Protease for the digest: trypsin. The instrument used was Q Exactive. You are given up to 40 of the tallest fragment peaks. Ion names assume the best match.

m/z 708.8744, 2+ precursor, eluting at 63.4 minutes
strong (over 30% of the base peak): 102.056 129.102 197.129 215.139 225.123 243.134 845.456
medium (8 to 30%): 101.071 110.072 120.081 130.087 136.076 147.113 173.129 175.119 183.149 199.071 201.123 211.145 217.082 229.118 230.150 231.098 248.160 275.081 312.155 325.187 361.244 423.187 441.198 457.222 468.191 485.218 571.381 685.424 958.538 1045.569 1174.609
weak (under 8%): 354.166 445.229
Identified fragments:
  147.113 y1+
  248.160 y2+
  361.244 y3+
  571.381 y5+
  685.424 y6+
  845.456 y7+
  958.538 y8+
  1045.569 y9+
  1174.609 y10+
  243.134 b2+
  129.102 y1-H2O+
  130.087 y1-NH3+
  230.150 y2-H2O+
  225.123 b2-H2O+
  354.166 b3-H2O+
  441.198 b4-H2O+
  102.056 a1+
  215.139 a2+
  173.129 SI-CO internal
  183.149 PI-CO internal
  199.071 ES-H2O internal
  201.123 SI internal
  211.145 PI internal
  217.082 ES internal
  275.081 C[+57.0215]N internal
  325.187 NPI internal
  485.218 IC[+57.0215]NP internal
Leading candidate: ELESIC[+57.0215]NPIITK (confidence 0.99)
Modified residues: carbamidomethylation on C6 | Explained intensity: 77% | Backbone bonds with an ion: 9 of 11 | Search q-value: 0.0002 | Order not shown by the fragments: E1-L2, P8-I9